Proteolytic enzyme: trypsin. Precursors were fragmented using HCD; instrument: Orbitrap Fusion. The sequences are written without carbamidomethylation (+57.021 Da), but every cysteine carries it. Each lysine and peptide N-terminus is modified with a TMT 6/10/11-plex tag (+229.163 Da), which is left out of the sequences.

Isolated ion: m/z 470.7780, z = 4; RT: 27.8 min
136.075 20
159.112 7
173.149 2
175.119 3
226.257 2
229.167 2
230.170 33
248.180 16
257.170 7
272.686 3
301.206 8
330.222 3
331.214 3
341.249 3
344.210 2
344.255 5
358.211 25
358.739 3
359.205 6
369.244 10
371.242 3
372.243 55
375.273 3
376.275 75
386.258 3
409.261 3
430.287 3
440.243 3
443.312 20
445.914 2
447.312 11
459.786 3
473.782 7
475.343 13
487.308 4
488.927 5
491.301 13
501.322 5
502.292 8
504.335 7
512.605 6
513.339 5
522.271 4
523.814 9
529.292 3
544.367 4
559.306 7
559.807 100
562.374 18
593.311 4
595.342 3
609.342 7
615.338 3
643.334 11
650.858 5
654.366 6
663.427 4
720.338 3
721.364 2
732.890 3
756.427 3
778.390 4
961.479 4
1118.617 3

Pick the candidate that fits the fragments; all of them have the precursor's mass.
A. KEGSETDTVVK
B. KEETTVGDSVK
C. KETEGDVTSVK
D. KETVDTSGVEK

C - KETEGDVTSVK.

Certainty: confident, 99%
Fragment matches:
m/z 376.275: y1
m/z 475.343: y2
m/z 562.374: y3
m/z 663.427: y4
m/z 358.739: b2^2+
m/z 409.261: b3^2+
m/z 473.782: b4^2+
m/z 502.292: b5^2+
m/z 1118.617: b6
m/z 559.807: b6^2+
m/z 609.342: b7^2+
m/z 544.367: y3-H2O
m/z 272.686: y3-H2O^2+
m/z 650.858: b8-H2O^2+
m/z 230.170: whole tag